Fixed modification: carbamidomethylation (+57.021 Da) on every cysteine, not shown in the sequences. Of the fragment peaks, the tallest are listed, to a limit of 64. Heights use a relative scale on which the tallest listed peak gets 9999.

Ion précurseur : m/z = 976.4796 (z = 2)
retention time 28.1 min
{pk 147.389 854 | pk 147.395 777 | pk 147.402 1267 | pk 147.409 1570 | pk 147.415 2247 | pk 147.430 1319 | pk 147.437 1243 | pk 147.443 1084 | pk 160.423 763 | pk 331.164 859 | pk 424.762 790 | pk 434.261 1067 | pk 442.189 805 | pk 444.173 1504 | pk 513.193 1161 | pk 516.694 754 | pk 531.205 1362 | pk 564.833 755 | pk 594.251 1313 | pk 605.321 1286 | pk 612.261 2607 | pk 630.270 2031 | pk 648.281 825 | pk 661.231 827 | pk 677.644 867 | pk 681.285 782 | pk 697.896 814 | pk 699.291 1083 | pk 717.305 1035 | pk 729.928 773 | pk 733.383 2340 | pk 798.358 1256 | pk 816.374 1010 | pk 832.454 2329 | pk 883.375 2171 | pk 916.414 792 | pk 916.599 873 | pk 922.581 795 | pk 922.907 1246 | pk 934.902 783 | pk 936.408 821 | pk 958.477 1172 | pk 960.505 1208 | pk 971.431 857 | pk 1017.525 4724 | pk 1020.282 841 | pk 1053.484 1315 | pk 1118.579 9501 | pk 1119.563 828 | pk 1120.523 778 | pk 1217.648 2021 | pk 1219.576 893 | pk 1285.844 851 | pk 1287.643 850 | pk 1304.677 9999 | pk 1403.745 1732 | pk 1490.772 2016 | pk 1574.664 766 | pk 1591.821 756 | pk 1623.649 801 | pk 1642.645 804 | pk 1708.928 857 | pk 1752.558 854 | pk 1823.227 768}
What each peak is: [(434.261, "y4"), (444.173, "b5-H2O"), (531.205, "b6-H2O"), (605.321, "y6"), (630.270, "b7-H2O"), (648.281, "b7"), (717.305, "b8-H2O"), (733.383, "y7"), (816.374, "b9-H2O"), (832.454, "y8"), (960.505, "y9"), (1017.525, "y10"), (1118.579, "y11"), (1120.523, "b12"), (1217.648, "y12"), (1219.576, "b13"), (1287.643, "y13-NH3"), (1304.677, "y13"), (1403.745, "y14"), (1490.772, "y15"), (1591.821, "y16")]
Candidate peptides:
1. DSASTSVSVTGQVQGNSSIK	very high, 99%
Modifications: none | Chemical formula: C78H134N24O34 | Calculated monoisotopic mass: 1950.9494 Da | Explained intensity: 52% | Backbone bonds with an ion: 12 of 19 | Measured neutral mass: 1950.945 Da | Order not shown by the fragments: D1-S4, G15-N16, S17-K20

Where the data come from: Sample details: run type: standard. Note that fragmentation was by HCD. The peptides are synthetic standards.